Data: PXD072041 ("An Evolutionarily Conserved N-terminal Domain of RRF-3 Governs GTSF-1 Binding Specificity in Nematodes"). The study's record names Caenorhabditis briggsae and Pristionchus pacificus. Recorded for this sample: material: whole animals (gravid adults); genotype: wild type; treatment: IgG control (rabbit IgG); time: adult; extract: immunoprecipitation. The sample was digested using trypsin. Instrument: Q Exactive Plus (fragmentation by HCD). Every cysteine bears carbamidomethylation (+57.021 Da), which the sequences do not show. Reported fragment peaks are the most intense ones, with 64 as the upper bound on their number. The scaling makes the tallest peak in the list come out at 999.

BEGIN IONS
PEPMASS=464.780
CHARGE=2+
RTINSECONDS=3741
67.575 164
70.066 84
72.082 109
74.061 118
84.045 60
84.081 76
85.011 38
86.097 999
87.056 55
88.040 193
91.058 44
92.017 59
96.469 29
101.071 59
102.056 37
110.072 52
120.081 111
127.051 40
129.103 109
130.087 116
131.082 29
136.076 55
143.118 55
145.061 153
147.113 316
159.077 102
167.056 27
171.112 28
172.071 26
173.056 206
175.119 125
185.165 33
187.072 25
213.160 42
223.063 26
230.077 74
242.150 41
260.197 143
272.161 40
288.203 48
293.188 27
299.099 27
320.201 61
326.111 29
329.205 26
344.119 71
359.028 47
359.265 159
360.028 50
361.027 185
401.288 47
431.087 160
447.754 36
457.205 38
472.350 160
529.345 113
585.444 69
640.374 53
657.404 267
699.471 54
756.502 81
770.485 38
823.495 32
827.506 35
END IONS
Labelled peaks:
m/z 147.11: y1 +K
m/z 260.20: y2 +I
m/z 359.27: y3 +V
m/z 472.35: y4 +I
m/z 699.47: y6 +NI
m/z 756.50: y7 +G
m/z 173.06: b2 +DG
m/z 230.08: b3 +G
m/z 344.12: b4 +N
m/z 457.21: b5 +I
m/z 129.10: y1-H2O
m/z 130.09: y1-NH3
m/z 326.11: b4-H2O
m/z 88.04: a1
m/z 145.06: a2
m/z 172.07: internal GN
m/z 185.17: internal IV-CO
m/z 213.16: internal IV
m/z 72.08: imm V
m/z 84.08: imm K-NH3
m/z 86.10: imm L/I
m/z 87.06: imm N
Sequence: DGGNIIVIK
Conf.: 90%
Modified residues: none | Chemical formula: C41H73N11O13 | Protein match: Immunoglobulin (WBGene00105373, A0A2A6BCH4) | Residues: 113-121 | Precursor neutral mass: 927.545 Da | Order taken from the database: D1-G2